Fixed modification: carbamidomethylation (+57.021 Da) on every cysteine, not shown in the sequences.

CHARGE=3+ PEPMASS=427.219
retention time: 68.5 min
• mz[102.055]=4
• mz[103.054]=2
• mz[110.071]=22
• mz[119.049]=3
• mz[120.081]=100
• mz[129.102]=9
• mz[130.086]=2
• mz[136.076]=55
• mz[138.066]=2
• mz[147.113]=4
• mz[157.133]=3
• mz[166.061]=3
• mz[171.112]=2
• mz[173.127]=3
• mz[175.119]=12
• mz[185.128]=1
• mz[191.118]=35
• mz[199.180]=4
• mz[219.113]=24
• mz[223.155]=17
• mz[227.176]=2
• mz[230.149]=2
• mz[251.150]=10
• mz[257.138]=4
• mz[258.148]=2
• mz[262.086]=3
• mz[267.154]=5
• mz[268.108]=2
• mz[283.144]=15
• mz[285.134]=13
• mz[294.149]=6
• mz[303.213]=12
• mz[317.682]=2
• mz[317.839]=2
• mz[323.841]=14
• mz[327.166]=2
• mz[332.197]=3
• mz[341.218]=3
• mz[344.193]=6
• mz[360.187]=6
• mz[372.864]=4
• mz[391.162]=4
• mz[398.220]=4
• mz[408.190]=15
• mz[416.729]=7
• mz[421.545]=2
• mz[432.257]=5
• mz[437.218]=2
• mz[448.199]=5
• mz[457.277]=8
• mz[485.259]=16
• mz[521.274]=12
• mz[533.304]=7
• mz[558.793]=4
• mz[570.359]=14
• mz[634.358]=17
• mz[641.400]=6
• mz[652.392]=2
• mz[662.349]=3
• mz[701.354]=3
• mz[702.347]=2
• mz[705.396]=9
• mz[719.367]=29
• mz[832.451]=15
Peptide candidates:
- YFHIGETEKR, 99%
Molecular formula: C58H86N16O17; Monoisotopic mass: 1278.6357 Da; Bonds covered: 9 of 9; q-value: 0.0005; From protein: Transmembrane emp24 domain-containing protein 4 (Tmed4, Q8R1V4); Position in protein: 31-40; Peptide ends: one end was not made by the enzyme
Peak identities:
• mz[102.055]=4 [immonium E]
• mz[103.054]=2 [?]
• mz[110.071]=22 [immonium H]
• mz[119.049]=3 [?]
• mz[120.081]=100 [immonium F]
• mz[129.102]=9 [?]
• mz[130.086]=2 [?]
• mz[136.076]=55 [immonium Y]
• mz[138.066]=2 [?]
• mz[147.113]=4 [?]
• mz[157.133]=3 [?]
• mz[166.061]=3 [?]
• mz[171.112]=2 [int IG]
• mz[173.127]=3 [?]
• mz[175.119]=12 [y1]
• mz[185.128]=1 [?]
• mz[191.118]=35 [?]
• mz[199.180]=4 [?]
• mz[219.113]=24 [?]
• mz[223.155]=17 [int HI-28]
• mz[227.176]=2 [?]
• mz[230.149]=2 [?]
• mz[251.150]=10 [int HI]
• mz[257.138]=4 [int FH-28]
• mz[258.148]=2 [y4-18^2]
• mz[262.086]=3 [?]
• mz[267.154]=5 [y4^2]
• mz[268.108]=2 [?]
• mz[283.144]=15 [a2]
• mz[285.134]=13 [int FH]
• mz[294.149]=6 [?]
• mz[303.213]=12 [y2]
• mz[317.682]=2 [?]
• mz[317.839]=2 [?]
• mz[323.841]=14 [y8^3]
• mz[327.166]=2 [?]
• mz[332.197]=3 [?]
• mz[341.218]=3 [?]
• mz[344.193]=6 [?]
• mz[360.187]=6 [y6^2]
• mz[372.864]=4 [y9^3]
• mz[391.162]=4 [?]
• mz[398.220]=4 [int FHI]
• mz[408.190]=15 [?]
• mz[416.729]=7 [y7^2]
• mz[421.545]=2 [precursor-17^3]
• mz[432.257]=5 [y3]
• mz[437.218]=2 [?]
• mz[448.199]=5 [b3]
• mz[457.277]=8 [?]
• mz[485.259]=16 [y8^2]
• mz[521.274]=12 [?]
• mz[533.304]=7 [y4]
• mz[558.793]=4 [y9^2]
• mz[570.359]=14 [?]
• mz[634.358]=17 [?]
• mz[641.400]=6 [?]
• mz[652.392]=2 [?]
• mz[662.349]=3 [y5]
• mz[701.354]=3 [y6-18]
• mz[702.347]=2 [y6-17]
• mz[705.396]=9 [?]
• mz[719.367]=29 [y6]
• mz[832.451]=15 [y7]

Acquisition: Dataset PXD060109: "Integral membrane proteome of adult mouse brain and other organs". The analysed material came from Mus musculus. Sample conditions: genotype: wild type; material: intestine; extract: integral membrane fraction (carbonate-extracted); time: adult. Proteins were proteolysed with trypsin.